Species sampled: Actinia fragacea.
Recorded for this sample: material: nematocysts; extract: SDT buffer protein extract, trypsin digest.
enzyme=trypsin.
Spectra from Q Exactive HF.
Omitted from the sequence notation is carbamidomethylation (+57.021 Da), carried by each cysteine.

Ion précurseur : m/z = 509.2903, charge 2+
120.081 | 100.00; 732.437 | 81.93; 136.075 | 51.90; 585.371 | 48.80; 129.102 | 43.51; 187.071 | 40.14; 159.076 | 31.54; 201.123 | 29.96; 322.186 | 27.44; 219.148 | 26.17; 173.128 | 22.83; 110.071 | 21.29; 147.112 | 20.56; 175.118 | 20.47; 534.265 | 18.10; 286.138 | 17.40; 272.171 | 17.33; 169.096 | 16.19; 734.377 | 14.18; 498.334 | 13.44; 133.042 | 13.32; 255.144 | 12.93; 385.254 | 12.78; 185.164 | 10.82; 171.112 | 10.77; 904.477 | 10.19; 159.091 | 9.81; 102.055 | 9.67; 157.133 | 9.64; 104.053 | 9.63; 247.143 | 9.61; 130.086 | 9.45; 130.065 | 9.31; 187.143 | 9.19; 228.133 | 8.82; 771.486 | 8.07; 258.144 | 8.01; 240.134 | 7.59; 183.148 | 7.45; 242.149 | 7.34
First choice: DAVFSILPR 99%
PTMs: none; Molecular formula: C47H76N12O13; Monoisotopic mass: 1016.5655 Da; Bond coverage: 7 of 8; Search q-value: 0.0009
Identified fragments: y1 (175.118), y2 (272.171), y3 (385.254), y4 (498.334), y5 (585.371), y6 (732.437), b2 (187.071), b3 (286.138), y2-NH3 (255.144), a2 (159.076), a3 (258.144), internal AV (171.112), internal SI-CO (173.128), internal SI (201.123), internal VF-CO (219.148), internal VF (247.143), imm F (120.081)